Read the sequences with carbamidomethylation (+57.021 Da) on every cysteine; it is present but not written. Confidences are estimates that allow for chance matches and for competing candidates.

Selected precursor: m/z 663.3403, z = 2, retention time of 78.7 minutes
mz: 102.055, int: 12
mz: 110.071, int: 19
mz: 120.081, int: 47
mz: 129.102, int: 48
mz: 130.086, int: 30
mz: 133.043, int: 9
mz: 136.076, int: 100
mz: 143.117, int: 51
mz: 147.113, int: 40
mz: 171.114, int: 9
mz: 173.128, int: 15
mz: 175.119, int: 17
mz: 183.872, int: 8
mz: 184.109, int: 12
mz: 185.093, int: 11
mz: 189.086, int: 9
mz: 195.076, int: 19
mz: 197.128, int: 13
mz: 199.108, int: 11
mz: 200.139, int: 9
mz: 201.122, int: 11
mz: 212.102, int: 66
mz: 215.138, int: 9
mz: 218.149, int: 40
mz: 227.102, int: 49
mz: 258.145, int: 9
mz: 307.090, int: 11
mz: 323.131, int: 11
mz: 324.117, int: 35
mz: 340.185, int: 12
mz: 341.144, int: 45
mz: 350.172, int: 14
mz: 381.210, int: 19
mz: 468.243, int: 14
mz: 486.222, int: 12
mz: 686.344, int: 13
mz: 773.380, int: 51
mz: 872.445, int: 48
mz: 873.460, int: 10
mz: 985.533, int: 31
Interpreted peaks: 102.055 [imm. E], 120.081 [imm. F], 129.102 [y(1)-18], 130.086 [y(1)-17], 136.076 [imm. Y], 147.113 [y(1)], 184.109 [a(2)], 195.076 [b(2)-17], 199.108 [PE-28 internal], 200.139 [y(2)-18], 201.122 [y(2)-17], 212.102 [b(2)], 218.149 [y(2)], 227.102 [PE internal], 258.145 [VSA internal], 323.131 [b(3)-18], 324.117 [b(3)-17], 340.185 [PEI internal], 341.144 [b(3)], 381.210 [y(3)], 468.243 [y(4)], 686.344 [y(6)], 773.380 [y(7)], 872.445 [y(8)], 985.533 [y(9)]
Candidate: NPEIVSAFSYAK (very strong, 99%)
Formula: C61H92N14O19 | Mass error: -0.2 ppm | Intensity explained: 78% | Backbone bonds with an ion: 9 of 11 | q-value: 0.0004 | Precursor neutral mass: 1324.666 Da

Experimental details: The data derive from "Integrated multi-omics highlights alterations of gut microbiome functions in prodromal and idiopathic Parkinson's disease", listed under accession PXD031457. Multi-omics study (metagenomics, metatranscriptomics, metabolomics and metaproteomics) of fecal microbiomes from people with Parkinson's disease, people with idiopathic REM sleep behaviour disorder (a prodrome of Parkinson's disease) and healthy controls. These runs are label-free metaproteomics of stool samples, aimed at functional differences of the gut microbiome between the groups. The sample: organism: human gut metagenome; material: feces. Digestion protease: trypsin. The mass spectrometer used for acquisition was Q Exactive HF.